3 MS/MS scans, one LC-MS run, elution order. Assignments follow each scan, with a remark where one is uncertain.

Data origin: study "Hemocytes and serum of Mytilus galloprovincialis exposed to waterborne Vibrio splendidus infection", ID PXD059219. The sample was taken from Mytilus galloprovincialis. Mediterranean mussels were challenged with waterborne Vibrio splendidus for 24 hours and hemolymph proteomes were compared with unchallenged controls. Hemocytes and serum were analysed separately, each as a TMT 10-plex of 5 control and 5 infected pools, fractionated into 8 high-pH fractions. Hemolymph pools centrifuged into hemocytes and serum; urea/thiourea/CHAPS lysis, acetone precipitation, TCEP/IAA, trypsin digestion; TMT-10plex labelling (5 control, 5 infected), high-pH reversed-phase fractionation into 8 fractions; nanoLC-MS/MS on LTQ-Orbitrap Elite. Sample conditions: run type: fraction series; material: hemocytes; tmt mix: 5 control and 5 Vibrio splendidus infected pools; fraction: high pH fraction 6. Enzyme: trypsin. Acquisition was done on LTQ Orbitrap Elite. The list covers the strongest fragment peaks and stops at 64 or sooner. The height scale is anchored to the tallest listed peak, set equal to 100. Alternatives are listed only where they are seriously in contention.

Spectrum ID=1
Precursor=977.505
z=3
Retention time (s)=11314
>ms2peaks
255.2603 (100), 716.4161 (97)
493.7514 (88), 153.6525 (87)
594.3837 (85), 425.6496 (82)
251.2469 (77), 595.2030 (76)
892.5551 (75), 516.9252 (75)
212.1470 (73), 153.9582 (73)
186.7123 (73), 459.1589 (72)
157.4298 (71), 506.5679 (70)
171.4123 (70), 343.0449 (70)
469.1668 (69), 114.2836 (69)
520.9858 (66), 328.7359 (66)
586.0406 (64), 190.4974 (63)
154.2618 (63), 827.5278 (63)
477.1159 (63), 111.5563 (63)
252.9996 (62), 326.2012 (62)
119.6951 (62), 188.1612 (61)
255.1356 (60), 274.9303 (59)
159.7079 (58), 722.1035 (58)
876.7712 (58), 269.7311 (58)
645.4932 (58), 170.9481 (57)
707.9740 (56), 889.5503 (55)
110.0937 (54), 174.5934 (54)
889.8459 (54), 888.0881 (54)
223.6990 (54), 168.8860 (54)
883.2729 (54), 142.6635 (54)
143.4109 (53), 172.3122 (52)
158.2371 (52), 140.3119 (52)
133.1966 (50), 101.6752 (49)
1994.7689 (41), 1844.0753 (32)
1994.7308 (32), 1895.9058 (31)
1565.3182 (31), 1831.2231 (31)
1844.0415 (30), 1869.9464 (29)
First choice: (tmt)-ASTNILTEYLEAGGC(cam)NDALNAFK(tmt) (0.50); other (0.50)
Matched peaks:
594.3837,y3
716.4161,b5
892.5551,y6

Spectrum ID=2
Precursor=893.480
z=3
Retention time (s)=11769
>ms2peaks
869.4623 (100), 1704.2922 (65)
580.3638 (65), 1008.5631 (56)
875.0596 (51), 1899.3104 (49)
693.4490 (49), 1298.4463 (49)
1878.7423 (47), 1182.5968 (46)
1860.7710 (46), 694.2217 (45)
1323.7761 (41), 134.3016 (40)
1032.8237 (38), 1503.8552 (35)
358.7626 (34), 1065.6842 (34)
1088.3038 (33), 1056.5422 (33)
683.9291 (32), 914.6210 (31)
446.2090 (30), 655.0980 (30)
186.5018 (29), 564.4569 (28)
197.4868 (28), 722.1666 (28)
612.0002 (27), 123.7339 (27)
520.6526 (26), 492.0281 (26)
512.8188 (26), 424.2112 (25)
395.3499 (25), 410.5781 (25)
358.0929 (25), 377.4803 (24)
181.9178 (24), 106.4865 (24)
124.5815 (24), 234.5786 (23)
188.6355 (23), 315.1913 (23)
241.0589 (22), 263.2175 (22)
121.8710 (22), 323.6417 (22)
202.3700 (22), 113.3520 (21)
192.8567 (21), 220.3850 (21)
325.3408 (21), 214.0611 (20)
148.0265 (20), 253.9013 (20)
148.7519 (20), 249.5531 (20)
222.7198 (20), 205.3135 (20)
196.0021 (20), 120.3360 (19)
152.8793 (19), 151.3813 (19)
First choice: (tmt)-GPPVLAEDFLDIQGQPINPWSR (0.60); other (0.40)
Matched peaks:
580.3638,b4
693.4490,b5
869.4623,y7
1008.5631,b8
1182.5968,y10

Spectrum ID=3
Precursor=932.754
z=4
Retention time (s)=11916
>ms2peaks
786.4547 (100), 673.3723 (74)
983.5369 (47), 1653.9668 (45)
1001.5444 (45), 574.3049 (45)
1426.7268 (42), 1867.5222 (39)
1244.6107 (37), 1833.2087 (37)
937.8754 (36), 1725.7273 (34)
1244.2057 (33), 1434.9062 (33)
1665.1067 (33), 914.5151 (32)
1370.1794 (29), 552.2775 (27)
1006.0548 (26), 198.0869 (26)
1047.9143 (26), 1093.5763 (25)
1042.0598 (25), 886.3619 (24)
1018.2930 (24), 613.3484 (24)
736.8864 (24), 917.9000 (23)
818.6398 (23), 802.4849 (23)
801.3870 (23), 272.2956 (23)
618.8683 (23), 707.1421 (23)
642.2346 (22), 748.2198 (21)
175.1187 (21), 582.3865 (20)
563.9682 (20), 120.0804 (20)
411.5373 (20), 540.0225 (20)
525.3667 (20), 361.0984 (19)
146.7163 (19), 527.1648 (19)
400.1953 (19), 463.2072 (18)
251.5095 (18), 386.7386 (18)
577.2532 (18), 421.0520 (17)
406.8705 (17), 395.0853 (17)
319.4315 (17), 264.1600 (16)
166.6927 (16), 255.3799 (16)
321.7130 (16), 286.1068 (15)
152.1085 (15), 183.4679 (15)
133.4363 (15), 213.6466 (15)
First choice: (tmt)-TDQVIQSLIALVQEPEPGHPLRPDLAEEFTR (0.60); other (0.40)
Matched peaks:
120.0804,imm. F
175.1187,y1
552.2775,y4
574.3049,b3
673.3723,b4
786.4547,b5
914.5151,b6
983.5369,b7-H2O
1001.5444,b7
1426.7268,y12-NH3